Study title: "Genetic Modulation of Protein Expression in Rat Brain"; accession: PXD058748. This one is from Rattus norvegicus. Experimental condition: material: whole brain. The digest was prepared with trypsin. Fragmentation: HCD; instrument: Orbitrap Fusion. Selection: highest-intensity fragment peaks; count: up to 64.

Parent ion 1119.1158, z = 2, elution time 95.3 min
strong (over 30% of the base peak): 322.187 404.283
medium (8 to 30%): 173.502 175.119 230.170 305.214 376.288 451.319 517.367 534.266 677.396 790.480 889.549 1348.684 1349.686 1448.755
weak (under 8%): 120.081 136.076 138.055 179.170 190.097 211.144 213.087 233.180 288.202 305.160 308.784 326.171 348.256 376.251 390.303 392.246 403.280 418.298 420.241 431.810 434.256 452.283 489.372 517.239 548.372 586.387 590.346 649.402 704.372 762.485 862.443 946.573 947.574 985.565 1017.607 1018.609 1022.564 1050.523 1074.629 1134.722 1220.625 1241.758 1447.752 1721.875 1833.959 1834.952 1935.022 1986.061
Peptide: [TMTpro]-VIC[Carbamidomethyl]LVGAGISTSAGIPDFR - high
Theoretical neutral mass: 2236.2210 Da; Explained intensity: 73%; Bond coverage: 14 of 18; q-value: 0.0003; Species: Rattus norvegicus; Order not shown by the fragments: S10-T11, S12-A13, G14-I15, P16-D17
Peak identities: 175.12 = y1+ | 322.19 = y2+ | 534.27 = y4+ | 704.37 = y6+ | 862.44 = y8+ | 1050.52 = y10+ | 1220.63 = y12+ | 1348.68 = y14+ | 1447.75 = y15+ | 1833.96 = y18+ | 404.28 = b1+ | 517.37 = b2+ | 677.40 = b3+ | 790.48 = b4+ | 889.55 = b5+ | 946.57 = b6+ | 1017.61 = b7+ | 1074.63 = b8+ | 305.16 = y2-NH3+ | 517.24 = y4-NH3+ | 376.29 = a1+ | 489.37 = a2+ | 649.40 = a3+ | 762.49 = a4+ | 211.14 = internal-IP | 213.09 = internal-PD | 326.17 = internal-IPD | 120.08 = F immonium | 305.21 = cleaved tag | 1018.61 = b7+ isotope | 1349.69 = y14+ isotope | 1834.95 = y18+ isotope